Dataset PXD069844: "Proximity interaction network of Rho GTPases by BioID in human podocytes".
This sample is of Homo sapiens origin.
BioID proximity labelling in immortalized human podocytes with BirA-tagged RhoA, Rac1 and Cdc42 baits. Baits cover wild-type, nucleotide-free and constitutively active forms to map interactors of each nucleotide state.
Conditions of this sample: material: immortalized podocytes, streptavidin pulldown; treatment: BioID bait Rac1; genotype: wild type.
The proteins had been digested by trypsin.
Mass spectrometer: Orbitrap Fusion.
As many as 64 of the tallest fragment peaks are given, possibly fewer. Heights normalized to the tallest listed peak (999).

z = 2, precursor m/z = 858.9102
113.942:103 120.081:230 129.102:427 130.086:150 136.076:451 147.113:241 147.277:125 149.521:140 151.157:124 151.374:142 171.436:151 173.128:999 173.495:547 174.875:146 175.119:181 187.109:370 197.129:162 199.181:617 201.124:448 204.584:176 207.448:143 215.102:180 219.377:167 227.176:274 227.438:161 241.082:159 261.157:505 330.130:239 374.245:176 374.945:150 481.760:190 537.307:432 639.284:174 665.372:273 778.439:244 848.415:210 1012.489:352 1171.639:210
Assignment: SIEEAC[Carboxymethyl]FTLQYLNK, near certain, 99%
Precursor error: -1.0 ppm
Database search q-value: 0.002
Protein match: Microtubule-associated protein 1B (MAP1B, P46821)
Residues the ladder does not order: S1-I2, E3-T8
Peak annotations: [(120.081, "imm F"), (129.102, "y1-18"), (130.086, "y1-17"), (136.076, "imm Y"), (147.113, "y1"), (173.128, "a2"), (201.124, "b2"), (261.157, "y2"), (330.130, "int(EEA)"), (374.245, "y3"), (537.307, "y4"), (665.372, "y5"), (778.439, "y6")]